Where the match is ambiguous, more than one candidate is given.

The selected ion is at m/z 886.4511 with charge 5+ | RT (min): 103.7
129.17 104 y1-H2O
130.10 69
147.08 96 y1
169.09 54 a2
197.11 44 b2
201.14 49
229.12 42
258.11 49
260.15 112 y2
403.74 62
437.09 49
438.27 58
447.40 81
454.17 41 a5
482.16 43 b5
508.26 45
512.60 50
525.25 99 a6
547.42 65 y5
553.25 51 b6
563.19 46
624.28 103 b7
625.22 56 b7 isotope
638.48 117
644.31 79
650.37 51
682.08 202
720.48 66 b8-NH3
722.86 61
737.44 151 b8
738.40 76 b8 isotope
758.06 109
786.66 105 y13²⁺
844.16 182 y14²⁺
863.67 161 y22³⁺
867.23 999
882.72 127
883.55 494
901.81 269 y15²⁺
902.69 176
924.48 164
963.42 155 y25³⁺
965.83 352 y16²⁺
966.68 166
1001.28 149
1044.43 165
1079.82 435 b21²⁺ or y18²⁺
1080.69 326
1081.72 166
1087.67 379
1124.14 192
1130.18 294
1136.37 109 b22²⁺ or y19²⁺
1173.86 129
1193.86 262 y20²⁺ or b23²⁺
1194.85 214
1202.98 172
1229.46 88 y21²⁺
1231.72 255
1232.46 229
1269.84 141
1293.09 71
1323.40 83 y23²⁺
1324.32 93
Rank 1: VPGNNAAISSMQEELNKGMADIDIQDDKWRDLNVISSLLK
Confidence: 0.99
Other contenders: none
PTMs: none
Explained intensity: 35%
Backbone bonds with an ion: 16 of 39
Source protein: Rho GTPase-activating protein 21 (Arhgap21, Q6DFV3)
Location: 1179-1218
Residues whose order the peaks leave open: V1-P2, G3-N5, S9-L15, N16-K17, A20-I24, K28-I35, S36-L38

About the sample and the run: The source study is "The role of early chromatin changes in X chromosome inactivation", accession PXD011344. The sample is from Mus musculus. Experimental condition: strain: TX1072 female embryonic stem cell line or derived clone; material: embryonic stem cell nuclear extract; extract: anti-FLAG immunoprecipitation, on-bead digest. enzyme=trypsin. MS/MS on Orbitrap Fusion, fragmentation by HCD. Fragment tolerance: 0.5 m/z.